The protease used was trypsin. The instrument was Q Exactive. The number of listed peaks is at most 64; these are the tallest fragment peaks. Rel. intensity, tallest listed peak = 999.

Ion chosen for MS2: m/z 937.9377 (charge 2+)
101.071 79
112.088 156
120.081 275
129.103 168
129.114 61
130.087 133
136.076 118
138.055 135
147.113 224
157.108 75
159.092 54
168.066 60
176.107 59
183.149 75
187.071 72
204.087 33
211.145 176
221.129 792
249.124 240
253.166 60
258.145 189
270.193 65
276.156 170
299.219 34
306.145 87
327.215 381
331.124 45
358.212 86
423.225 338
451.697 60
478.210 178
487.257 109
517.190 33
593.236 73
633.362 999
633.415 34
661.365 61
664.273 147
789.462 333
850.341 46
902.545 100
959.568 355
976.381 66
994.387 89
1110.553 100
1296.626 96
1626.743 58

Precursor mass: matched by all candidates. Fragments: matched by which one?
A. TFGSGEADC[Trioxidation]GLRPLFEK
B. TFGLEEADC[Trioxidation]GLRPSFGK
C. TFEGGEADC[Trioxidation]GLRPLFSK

A (TFGSGEADC[Trioxidation]GLRPLFEK). Count of matched b and y ions: 12 for A, 4 for B and 3 for C.

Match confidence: fairly confident, 90%
Peak identities: 147.113: y1, 276.156: y2, 423.225: y3, 633.362: y5, 789.462: y6, 902.545: y7, 959.568: y8, 1110.553: y9, 1296.626: y11, 1626.743: y15, 249.124: b2, 306.145: b3, 129.103: y1-H2O, 130.087: y1-NH3, 258.145: y2-H2O, 221.129: a2, 183.149: internal PL-CO, 187.071: internal GE, 211.145: internal PL, 270.193: internal LR, 327.215: internal GLR, 331.124: internal GSGE, 358.212: internal PLF, 478.210: internal C[Trioxidation]GLR, 487.257: internal PLFE, 112.088: immonium R-NH3, 120.081: immonium F, 129.114: immonium R